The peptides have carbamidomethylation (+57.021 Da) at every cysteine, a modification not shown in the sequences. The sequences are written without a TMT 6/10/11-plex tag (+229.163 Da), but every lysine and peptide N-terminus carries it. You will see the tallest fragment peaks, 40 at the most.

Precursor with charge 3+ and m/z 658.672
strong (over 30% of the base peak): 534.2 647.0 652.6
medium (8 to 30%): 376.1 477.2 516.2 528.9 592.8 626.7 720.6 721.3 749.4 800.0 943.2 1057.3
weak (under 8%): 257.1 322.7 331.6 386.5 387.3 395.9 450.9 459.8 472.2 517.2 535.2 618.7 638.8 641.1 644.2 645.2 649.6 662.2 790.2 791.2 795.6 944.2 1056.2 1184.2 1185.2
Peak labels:
m/z 376.1: y(1) +K
m/z 534.2: y(3) +GT
m/z 331.6: y(4)++ +Q
m/z 790.2: y(5) +Q
m/z 459.8: y(6)++ +Q
m/z 943.2: b(6)
m/z 472.2: b(6)++
m/z 1056.2: b(7) +L
m/z 528.9: b(7)++
m/z 1184.2: b(8) +Q
m/z 592.8: b(8)++
m/z 721.3: b(10)++ +QQ
m/z 800.0: b(12)++ +GT
m/z 644.2: y(4)-H2O
m/z 477.2: y(2) or b(2)
m/z 516.2: y(7)++ or y(3)-H2O
m/z 749.4: y(11)++ or b(11)++
m/z 652.6: precursor-H2O+++
m/z 535.2: y(3) iso1
m/z 944.2: b(6) iso1
Proposed sequence: SCSSYELQQQGTK
How sure: 0.99
Could also be: nothing close
Modifications: only the fixed ones; Monoisotopic mass: 1972.9930 Da; Intensity explained: 67%; Bond coverage: 6 of 12; Protein match: Muscarinic acetylcholine receptor M3 (Chrm3, Q9ERZ3); Species: Mus musculus

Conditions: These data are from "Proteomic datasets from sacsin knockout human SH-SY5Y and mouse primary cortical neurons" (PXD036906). The sample was obtained from Mus musculus. The digesting enzyme was trypsin. Precursor fragmentation: CID. Fragment masses are of low resolution, good to about 0.5 m/z.